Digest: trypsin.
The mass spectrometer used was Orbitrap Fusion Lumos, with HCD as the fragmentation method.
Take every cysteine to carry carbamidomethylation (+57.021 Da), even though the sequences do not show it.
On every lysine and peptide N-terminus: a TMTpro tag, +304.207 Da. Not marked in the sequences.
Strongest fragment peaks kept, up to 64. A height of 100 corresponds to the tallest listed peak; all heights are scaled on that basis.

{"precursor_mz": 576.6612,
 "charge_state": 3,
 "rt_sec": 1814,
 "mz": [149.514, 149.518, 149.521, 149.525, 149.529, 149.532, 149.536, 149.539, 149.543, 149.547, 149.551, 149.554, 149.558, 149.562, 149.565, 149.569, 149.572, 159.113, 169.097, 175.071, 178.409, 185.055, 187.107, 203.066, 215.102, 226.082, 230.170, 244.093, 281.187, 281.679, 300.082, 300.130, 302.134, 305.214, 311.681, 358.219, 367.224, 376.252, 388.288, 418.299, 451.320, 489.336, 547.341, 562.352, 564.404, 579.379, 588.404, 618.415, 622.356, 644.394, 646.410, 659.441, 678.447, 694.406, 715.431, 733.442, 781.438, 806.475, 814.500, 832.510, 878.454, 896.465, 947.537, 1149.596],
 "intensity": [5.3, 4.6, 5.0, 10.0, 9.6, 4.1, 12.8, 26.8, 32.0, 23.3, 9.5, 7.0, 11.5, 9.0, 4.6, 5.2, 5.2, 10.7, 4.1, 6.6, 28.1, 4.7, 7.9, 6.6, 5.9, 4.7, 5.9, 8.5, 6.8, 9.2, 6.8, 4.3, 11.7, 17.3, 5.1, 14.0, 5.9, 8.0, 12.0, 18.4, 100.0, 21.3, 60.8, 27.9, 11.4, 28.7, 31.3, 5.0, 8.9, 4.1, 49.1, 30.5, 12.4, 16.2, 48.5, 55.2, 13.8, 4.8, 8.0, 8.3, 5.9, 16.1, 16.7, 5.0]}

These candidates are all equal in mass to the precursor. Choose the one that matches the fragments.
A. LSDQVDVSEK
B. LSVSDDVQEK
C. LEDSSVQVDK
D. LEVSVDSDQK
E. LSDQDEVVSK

Answer: D

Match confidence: very high
Annotation:
* 159.113 = internal VS-CO
* 169.097 = internal VS-H2O
* 175.071 = internal DS-CO
* 185.055 = internal DS-H2O
* 187.107 = internal VS
* 203.066 = internal DS
* 215.102 = internal VD
* 244.093 = internal DQ
* 281.679 = y2-NH3 2+
* 302.134 = internal SVD
* 305.214 = cleaved tag
* 418.299 = b1
* 451.320 = y1
* 547.341 = b2
* 562.352 = y2-NH3
* 579.379 = y2
* 618.415 = a3
* 646.410 = b3
* 694.406 = y3
* 715.431 = b4-H2O
* 733.442 = b4
* 781.438 = y4
* 814.500 = b5-H2O
* 832.510 = b5
* 878.454 = y5-H2O
* 896.465 = y5
* 947.537 = b6
* 1149.596 = b8